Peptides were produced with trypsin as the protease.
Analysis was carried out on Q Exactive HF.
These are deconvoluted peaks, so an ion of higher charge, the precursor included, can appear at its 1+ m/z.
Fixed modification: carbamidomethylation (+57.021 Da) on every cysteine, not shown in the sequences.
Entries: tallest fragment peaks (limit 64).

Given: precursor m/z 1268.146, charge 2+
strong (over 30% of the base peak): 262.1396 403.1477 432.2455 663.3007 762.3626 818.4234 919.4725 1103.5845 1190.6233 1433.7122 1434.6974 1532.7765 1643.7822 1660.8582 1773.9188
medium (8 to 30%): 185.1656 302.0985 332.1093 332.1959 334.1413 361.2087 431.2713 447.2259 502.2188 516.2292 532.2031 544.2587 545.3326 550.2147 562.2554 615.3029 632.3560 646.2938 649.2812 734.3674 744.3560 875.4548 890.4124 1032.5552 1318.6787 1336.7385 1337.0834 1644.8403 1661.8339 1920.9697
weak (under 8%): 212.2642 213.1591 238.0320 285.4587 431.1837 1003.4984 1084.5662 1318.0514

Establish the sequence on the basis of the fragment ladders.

Converting the precursor at m/z 1268.146 (2+) to neutral mass gives 2534.277 Da.

y-ion series, C-terminus onward, starting at 19.018 (water plus a proton):
y2 262.1396: +243.1218 = a gap that could be D + K, or R + S
y3 361.2087: +99.0691 = V
y4 432.2455: +71.0368 = A
y5 545.3326: +113.0871 = L/I
y6 632.3560: +87.0234 = S
y? 818.4234: +186.0674 = a gap that could be W, or A + D, or E + G
y? 919.4725: +101.0491 = T
y? 1032.5552: +113.0827 = L/I
y? 1103.5845: +71.0293 = A
y? 1190.6233: +87.0388 = S
y? 1318.6787: +128.0554 = Q
y? 1433.7122: +115.0335 = D
y? 1532.7765: +99.0643 = V
y? 1773.9188: +241.1423 = a gap that could be L/I + Q
y? 1920.9697: +147.0509 = F
Last y -> MH+ (whole peptide): 614.32 = a stretch of undetermined residues

Stepping through the b ions from the N-terminus, beginning from a proton (1.007):
b2 213.1591: +212.1518 = a gap that could be L/I + V
b? 544.2587: +331.0996 = a stretch of undetermined residues
b? 615.3029: +71.0442 = A
b? 762.3626: +147.0597 = F
b? 875.4548: +113.0922 = L/I
b? 1003.4984: +128.0436 = Q

From these steps alone: [gap 212.1518][gap 331.0996]AFLQVDQSALT[gap 186.0674]SLAV[gap 243.1218]. L stands for leucine or isoleucine, which have the same mass.

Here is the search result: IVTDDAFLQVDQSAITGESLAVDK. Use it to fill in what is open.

212.1518: IV, 212.152 by calculation
331.0996: TDD, 331.102 by calculation
186.0674: GE, 186.064 by calculation
243.1218: DK, 243.122 by calculation
Its calculated mass is 2534.275 Da, and the precursor gives 2534.277.

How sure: 99%
Fragment assignments: 185.1656 a2 | 213.1591 b2 | 262.1396 y2 | 302.0985 internal DDA | 332.1093 internal TDD | 332.1959 internal AFL | 334.1413 internal DAF | 361.2087 y3 | 403.1477 internal TDDA | 432.2455 y4 | 447.2259 internal DAFL | 544.2587 b5 | 545.3326 y5 | 615.3029 b6 | 632.3560 y6 | 734.3674 a7 | 744.3560 b7-H2O | 762.3626 b7 | 818.4234 y8 | 875.4548 b8 | 919.4725 y9 | 1003.4984 b9 | 1032.5552 y10 | 1084.5662 b10-H2O | 1103.5845 y11 | 1190.6233 y12 | 1318.6787 y13 | 1433.7122 y14 | 1532.7765 y15 | 1643.7822 y16-NH3 | 1660.8582 y16 | 1773.9188 y17 | 1920.9697 y18